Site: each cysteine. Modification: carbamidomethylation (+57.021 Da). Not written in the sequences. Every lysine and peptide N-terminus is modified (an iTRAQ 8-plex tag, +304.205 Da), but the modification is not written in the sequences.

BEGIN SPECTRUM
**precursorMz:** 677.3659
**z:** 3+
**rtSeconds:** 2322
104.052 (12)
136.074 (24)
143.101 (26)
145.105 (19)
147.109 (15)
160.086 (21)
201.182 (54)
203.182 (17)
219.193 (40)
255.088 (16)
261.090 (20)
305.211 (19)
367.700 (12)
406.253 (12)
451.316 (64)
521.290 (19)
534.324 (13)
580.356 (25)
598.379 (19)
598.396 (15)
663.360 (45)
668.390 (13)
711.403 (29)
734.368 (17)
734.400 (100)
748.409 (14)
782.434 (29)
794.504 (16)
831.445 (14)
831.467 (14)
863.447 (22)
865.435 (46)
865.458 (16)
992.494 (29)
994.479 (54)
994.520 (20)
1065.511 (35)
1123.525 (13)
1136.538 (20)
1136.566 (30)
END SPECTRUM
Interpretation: SEVQDEMLPVFK, good
Elemental formula: C77[13C]14H148N20[15N]2O27S; Theoretical neutral mass: 2029.1015 Da; Matched intensity: 22%; Cleavages seen: 8 of 11; Protein: HEAT repeat-containing protein 1 (Heatr1, G3X9B1); Location: 1489-1500; Protein's organism: Mus musculus; Measured neutral mass: 2029.076 Da
Assigned peaks:
451.316 y1 +K
598.379 y2 +F
794.504 y4 +PV
521.290 b2 +SE
748.409 b4 +VQ
863.447 b5 +D
992.494 b6 +E
1123.525 b7 +M
104.052 Imm-M
305.211 intact tag

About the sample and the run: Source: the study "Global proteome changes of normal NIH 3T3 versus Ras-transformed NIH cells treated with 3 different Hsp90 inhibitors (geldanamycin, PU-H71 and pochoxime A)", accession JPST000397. The sample originates from Mus musculus. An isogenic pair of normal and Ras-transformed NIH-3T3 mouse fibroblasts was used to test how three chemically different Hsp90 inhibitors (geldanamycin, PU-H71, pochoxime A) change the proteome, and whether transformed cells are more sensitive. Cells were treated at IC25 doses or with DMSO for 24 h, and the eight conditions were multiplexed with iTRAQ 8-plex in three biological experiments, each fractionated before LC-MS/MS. Recorded for this sample: material: cultured fibroblast cells; time: 24 h treatment; medium: DMEM with 10% fetal bovine serum; mixed in run: normal NIH-3T3 and Ras-transformed NIH-3T3 cells treated with vehicle (DMSO), geldanamycin, PU-H71 or pochoxime A. Peptides were generated by digestion with trypsin. Spectrometer: TripleTOF 5600.